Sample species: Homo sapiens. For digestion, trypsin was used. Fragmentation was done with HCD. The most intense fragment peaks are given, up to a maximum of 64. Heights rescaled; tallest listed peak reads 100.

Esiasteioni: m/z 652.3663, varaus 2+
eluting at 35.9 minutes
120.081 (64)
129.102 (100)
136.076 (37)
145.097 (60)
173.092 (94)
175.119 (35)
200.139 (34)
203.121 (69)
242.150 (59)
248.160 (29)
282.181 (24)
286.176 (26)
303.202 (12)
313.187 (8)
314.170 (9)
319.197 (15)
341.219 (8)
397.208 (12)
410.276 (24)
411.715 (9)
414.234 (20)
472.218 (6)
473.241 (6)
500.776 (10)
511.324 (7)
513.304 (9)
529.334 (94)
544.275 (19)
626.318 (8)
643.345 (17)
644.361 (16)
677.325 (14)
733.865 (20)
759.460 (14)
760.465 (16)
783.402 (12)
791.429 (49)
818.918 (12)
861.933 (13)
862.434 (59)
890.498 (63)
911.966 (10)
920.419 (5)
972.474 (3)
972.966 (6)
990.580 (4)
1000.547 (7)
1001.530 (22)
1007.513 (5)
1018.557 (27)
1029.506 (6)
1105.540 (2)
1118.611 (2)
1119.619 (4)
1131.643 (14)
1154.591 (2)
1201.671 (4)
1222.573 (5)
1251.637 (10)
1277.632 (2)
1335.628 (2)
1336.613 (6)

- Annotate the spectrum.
  120.081 is immonium F, 145.097 is a2, 173.092 is b2, 200.139 is internal AK, 242.150 is internal LQ, 248.160 is y2, 282.181 is internal PLA, 286.176 is b3, 313.187 is internal ALQ, 314.170 is y6-NH3++, 319.197 is y3, 341.219 is internal LQV, 397.208 is b4-NH3, 410.276 is internal PLAK, 414.234 is b4, 473.241 is internal FDPL, 500.776 is y9-H2O++, 511.324 is y5-H2O, 513.304 is b5, 529.334 is y5, 643.345 is b6-NH3, 644.361 is y6, 791.429 is y7, 890.498 is y8, 1000.547 is y9-H2O, 1001.530 is y9-NH3, 1018.557 is y9, 1131.643 is y10

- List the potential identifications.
  TALQVFDPLAKT
Certainty: near certain
Could also be: nothing close

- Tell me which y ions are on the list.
  y2, y3, y5, y6, y7, y8, y9 and y10.

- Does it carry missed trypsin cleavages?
  Total missed: 1 (after K11).

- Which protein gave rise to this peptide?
  Synaptojanin-2 (SYNJ2, O15056), residues 1485 to 1496.

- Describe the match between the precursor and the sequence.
  The calculated value is m/z 652.3665, and the resulting error is -0.2 ppm.